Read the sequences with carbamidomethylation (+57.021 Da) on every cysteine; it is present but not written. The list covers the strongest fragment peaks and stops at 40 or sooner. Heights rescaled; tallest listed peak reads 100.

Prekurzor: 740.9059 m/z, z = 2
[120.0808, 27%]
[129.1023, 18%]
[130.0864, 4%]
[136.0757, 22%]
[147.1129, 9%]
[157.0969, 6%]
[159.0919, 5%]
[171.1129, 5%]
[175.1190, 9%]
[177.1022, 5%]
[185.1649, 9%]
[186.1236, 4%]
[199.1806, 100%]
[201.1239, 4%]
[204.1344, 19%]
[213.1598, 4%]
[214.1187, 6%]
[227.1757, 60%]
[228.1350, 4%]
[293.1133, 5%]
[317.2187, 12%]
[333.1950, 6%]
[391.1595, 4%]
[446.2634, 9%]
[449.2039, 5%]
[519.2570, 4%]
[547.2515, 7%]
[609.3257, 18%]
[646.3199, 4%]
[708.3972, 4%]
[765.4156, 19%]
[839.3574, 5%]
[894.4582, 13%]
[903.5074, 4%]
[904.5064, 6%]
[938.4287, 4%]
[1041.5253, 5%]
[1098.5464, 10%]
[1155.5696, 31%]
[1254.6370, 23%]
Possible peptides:
1. LIVGGFEGVYEIGK | 99%
Modifications: none
Formula: C70H109N15O20
Monoisotopic mass: 1479.7973 Da
Error: -0.1 ppm
Explained intensity: 87%
Bond coverage: 12 of 13
Neutral mass: 1479.797 Da
Labelled peaks:
* 147.11 = y1+
* 204.13 = y2+
* 317.22 = y3+
* 446.26 = y4+
* 609.33 = y5+
* 708.40 = y6+
* 765.42 = y7+
* 894.46 = y8+
* 1041.53 = y9+
* 1098.55 = y10+
* 1155.57 = y11+
* 1254.64 = y12+
* 227.18 = b2+
* 129.10 = y1-H2O+
* 130.09 = y1-NH3+
* 186.12 = y2-H2O+
* 199.18 = a2+
* 157.10 = int(VG)
* 171.11 = int(IG)
* 185.16 = int(IV-CO)
* 213.16 = int(IV)
* 214.12 = int(VGG)
* 293.11 = int(YE)
* 391.16 = int(GGFE)
* 449.20 = int(EGVY)
* 120.08 = imm F
* 136.08 = imm Y

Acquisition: The protease used was trypsin. Peptides were fragmented with HCD and the spectra were recorded on Q Exactive HF.